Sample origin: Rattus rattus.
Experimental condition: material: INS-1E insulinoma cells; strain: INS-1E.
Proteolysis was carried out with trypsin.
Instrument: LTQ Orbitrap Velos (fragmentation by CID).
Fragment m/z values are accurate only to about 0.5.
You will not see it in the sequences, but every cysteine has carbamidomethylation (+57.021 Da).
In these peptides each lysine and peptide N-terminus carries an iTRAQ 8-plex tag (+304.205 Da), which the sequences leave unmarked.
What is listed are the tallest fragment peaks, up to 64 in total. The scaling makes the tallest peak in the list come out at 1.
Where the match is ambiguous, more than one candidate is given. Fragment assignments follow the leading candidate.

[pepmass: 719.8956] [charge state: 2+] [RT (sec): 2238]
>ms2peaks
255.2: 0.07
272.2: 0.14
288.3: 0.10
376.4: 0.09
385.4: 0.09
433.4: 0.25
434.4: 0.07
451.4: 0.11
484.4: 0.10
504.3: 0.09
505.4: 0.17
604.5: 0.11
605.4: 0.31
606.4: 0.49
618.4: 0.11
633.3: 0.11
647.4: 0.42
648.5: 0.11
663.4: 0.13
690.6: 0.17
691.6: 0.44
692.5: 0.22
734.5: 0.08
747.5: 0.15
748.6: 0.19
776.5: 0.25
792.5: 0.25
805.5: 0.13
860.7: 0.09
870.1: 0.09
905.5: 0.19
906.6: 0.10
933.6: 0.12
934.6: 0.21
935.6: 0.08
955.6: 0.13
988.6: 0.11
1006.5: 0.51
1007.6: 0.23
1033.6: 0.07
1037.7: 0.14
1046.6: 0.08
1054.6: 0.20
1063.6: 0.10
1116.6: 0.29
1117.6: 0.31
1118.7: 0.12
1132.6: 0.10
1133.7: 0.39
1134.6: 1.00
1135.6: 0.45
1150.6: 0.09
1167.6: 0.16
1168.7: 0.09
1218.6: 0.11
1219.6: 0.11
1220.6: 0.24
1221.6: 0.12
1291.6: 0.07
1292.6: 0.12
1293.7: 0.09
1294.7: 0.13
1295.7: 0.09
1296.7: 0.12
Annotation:
* 272.2 = y2
* 385.4 = y3
* 484.4 = y4
* 647.4 = y5
* 776.5 = y6
* 905.5 = y7
* 1006.5 = y8
* 433.4 = b1
* 663.4 = b3
* 792.5 = b4
* 955.6 = b5
* 1054.6 = b6
* 1167.6 = b7
* 255.2 = y2-NH3
* 1150.6 = b7-NH3
* 434.4 = b1 isotope
* 648.5 = y5 isotope
* 906.6 = y7 isotope
* 1007.6 = y8 isotope
* 1168.7 = b7 isotope
Best hit: QTEEYVLPR (0.99)
Mods: only the fixed ones | Molecular formula: C57[13C]7H103N16[15N]O20 | Backbone bonds with an ion: 7 of 8 | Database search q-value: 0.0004